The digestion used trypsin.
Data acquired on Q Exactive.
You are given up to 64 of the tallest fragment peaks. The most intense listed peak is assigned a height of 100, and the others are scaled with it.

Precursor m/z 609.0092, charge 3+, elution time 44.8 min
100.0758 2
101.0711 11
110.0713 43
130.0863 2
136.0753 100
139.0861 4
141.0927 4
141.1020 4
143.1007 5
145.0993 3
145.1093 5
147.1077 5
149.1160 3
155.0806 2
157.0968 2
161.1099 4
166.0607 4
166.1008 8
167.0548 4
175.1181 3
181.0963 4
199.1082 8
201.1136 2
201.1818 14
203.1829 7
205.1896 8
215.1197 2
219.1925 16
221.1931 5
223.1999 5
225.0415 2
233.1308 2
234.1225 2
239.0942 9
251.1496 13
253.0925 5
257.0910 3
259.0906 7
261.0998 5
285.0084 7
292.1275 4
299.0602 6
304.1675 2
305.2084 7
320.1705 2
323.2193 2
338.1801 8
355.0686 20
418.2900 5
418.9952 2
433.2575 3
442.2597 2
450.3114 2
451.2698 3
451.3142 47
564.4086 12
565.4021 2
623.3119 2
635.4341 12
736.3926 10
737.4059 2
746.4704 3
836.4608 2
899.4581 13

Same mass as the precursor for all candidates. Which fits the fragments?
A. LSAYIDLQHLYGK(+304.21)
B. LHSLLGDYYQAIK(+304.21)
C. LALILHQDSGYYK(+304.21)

Best fit: B
Matching the b and y ions to the spectrum gives 1 for A, 8 for B and 1 for C.

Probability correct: 0.99
Matched peaks:
mz,ion
136.0753,imm Y
451.3142,y1
110.0713,imm H
899.4581,b8
251.1496,b2
635.4341,y3
564.4086,y2
101.0711,imm Q
736.3926,b7
338.1801,b3
305.2084,tag ion
292.1275,int. YQ
433.2575,b4-H2O
746.4704,y4-NH3
451.2698,b4
320.1705,b3-H2O